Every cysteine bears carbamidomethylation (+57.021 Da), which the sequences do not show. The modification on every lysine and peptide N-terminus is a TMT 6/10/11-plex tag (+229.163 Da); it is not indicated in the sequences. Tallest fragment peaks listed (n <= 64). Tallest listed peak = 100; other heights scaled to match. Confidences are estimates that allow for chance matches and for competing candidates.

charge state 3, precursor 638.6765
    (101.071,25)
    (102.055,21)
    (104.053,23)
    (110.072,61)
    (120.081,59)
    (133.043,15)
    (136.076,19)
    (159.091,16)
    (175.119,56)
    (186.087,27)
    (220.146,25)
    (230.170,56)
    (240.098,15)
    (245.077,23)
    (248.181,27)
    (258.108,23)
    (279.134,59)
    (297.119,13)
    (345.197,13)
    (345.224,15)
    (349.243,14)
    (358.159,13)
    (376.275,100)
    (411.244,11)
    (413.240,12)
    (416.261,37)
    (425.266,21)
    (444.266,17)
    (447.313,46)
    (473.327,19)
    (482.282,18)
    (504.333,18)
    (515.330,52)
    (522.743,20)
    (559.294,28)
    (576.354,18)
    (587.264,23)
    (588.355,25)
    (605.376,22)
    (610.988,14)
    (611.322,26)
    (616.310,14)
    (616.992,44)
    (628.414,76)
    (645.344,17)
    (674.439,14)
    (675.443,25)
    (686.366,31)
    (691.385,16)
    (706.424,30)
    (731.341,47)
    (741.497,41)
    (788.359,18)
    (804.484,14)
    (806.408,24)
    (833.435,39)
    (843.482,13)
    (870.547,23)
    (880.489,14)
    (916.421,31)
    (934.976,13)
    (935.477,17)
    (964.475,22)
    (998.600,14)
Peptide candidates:
1) DVDGDGQQEIIVAAVR [0.99]
Modifications: only the fixed ones | Elemental formula: C78[13C]4H137N22[15N]O29 | Matched intensity: 33% | Bonds covered: 14 of 15 | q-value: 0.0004 | Precursor neutral mass: 1913.008 Da | Peptide ends: one end was not made by the enzyme
Annotation: immonium Q 101.071; immonium E 102.055; y(1) 175.119; intact tag 230.170; b(1) 345.197; y(3) 345.224; y(4) 416.261; b(2) 444.266; y(5) 515.330; b(3) 559.294; b(4) 616.310; y(6) 628.414; b(5) 731.341; y(7) 741.497; b(6) 788.359; y(8) 870.547; b(7) 916.421; y(9) 998.600

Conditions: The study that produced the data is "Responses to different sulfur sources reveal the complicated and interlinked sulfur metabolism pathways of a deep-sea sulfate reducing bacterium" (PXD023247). The sample was taken from Oceanidesulfovibrio marinus. Recorded for this sample: run type: fraction series; strain: CS1; material: cells. The digest was prepared with trypsin. The spectra come from Q Exactive Plus, and fragmentation was by HCD.